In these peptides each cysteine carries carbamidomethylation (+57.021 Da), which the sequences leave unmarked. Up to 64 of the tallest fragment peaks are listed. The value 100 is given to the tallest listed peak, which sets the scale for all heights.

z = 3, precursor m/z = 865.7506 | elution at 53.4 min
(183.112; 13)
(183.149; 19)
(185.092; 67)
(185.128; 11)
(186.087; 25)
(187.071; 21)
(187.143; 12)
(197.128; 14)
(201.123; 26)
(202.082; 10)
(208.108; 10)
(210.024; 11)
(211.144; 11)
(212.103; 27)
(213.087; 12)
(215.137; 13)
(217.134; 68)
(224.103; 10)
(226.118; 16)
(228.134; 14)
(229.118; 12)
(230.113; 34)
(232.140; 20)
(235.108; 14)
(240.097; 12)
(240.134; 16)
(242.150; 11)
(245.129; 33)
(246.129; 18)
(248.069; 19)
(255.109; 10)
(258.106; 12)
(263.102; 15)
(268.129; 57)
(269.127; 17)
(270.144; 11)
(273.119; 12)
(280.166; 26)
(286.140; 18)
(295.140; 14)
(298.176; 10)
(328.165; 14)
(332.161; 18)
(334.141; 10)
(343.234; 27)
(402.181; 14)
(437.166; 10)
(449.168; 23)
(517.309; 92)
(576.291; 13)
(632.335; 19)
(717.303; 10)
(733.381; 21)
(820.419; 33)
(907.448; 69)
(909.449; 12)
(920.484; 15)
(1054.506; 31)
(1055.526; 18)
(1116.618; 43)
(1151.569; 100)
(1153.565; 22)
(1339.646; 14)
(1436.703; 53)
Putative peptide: ANSTSCIQPSIPSTPFSSTDATLGR [almost certain, 99%]
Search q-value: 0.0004
Precursor neutral mass: 2594.230 Da
Residues whose order the peaks leave open: A1-N2, T4-I11, S13-T14, A21-L23, G24-R25
Annotated peaks:
b2	186.09
y2	232.14
b3-H2O	255.11
int PST-H2O	268.13
b3	273.12
int PSI-H2O	280.17
int PST	286.14
int PSI	298.18
int PFS	332.16
int CIQ	402.18
y5	517.31
y11++	576.29
y6	632.34
y7	733.38
y8	820.42
y9	907.45
y10	1054.51
y11	1151.57
y13	1339.65
y14	1436.70

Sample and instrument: Protease used: trypsin. Fragmentation type: HCD.